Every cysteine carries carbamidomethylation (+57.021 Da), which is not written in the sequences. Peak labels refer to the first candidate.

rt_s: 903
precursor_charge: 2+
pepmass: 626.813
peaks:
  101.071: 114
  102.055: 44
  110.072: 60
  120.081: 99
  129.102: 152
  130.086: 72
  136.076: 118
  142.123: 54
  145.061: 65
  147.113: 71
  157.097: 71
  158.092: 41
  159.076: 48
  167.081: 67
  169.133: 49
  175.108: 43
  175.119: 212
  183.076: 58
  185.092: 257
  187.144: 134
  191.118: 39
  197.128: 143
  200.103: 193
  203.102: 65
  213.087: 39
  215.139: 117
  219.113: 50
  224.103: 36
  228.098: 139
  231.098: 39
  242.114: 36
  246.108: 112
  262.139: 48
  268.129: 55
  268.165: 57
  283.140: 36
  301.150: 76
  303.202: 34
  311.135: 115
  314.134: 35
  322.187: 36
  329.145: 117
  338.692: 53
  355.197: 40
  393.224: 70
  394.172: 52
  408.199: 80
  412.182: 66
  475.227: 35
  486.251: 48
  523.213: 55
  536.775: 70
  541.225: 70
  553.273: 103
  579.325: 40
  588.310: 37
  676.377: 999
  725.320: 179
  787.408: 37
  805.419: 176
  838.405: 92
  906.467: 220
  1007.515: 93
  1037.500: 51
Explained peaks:
  175.119 y1+
  322.187 y2+
  393.224 y3+
  579.325 y5+
  676.377 y6+
  338.692 y6++
  805.419 y7+
  906.467 y8+
  1007.515 y9+
  145.061 b2+
  246.108 b3+
  158.092 y1-NH3+
  787.408 y7-H2O+
  228.098 b3-H2O+
  329.145 b4-H2O+
  157.097 int. PS-CO
  159.076 int. GT
  167.081 int. PS-H2O
  175.108 int. TT-CO
  185.092 int. PS
  191.118 int. AF-CO
  203.102 int. TT
  213.087 int. TE-H2O
  219.113 int. AF
  231.098 int. TE
  314.134 int. EPS
  355.197 int. PSVA
  102.055 Imm-E
  120.081 Imm-F
Proposed peptide: SGTTTEPSVAFR
Posterior probability: 99%
Modified residues: none; Cleavages seen: 9 of 11; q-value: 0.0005; Order not shown by the fragments: S1-G2, S8-V9

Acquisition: Proteins were digested with trypsin. Data were collected with HCD fragmentation on Q Exactive.